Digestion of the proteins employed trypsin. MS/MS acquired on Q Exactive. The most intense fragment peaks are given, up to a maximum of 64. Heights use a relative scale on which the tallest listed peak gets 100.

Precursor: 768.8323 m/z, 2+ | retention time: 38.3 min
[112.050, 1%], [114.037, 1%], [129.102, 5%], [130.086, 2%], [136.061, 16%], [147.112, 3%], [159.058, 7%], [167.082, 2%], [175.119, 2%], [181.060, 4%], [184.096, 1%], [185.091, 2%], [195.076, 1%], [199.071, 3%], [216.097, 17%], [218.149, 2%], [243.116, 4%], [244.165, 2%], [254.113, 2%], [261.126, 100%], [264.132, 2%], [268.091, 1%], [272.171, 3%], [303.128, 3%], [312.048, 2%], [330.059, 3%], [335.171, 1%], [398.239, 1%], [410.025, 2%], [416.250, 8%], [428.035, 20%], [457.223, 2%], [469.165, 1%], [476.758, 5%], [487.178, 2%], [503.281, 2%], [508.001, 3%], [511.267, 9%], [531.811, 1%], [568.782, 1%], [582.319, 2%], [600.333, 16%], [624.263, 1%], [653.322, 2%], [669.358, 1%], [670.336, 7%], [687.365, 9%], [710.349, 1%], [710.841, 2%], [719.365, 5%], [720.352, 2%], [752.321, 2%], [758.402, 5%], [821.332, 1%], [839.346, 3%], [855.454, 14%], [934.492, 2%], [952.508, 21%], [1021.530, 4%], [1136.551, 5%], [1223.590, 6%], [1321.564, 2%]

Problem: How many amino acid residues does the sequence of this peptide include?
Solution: 15 residues in total.

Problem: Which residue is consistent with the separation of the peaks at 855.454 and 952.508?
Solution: The gap equals 97.054 and corresponds to proline (P), which has a residue mass of 97.053.

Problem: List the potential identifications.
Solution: SQSDS(+79.97)PPASPSPTAK
Conf.: 0.99

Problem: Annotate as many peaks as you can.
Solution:
952.508	y10
216.097	b2
600.333	y6
855.454	y9
511.267	y11-98^2
687.365	y7
416.250	y4
670.336	y7-17
1223.590	y13-98
129.102	y1-18
476.758	y10^2
1136.551	y12-98
758.402	y8
1021.530	y11-98
147.112	y1
199.071	b2-17
839.346	b9-98
303.128	b3
218.149	y2
167.082	internal SP-18
487.178	b5-98
130.086	y1-17
752.321	b8-98
934.492	y10-18
503.281	y5
1321.564	y13
582.319	y6-18
185.091	internal SP
669.358	y7-18
568.782	y12-98^2
398.239	y4-18

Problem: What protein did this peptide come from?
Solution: Protein phosphatase 1, regulatory subunit 12B (Ppp1r12b, A0A8I6GIK9, Rattus norvegicus), residues 17 to 31.

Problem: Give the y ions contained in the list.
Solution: y1, y2, y4, y5, y6, y7, y8, y9, y10 and y13.

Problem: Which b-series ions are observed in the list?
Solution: b2 and b3.

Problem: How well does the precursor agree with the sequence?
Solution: Calculated m/z: 768.8325; error: -0.3 ppm.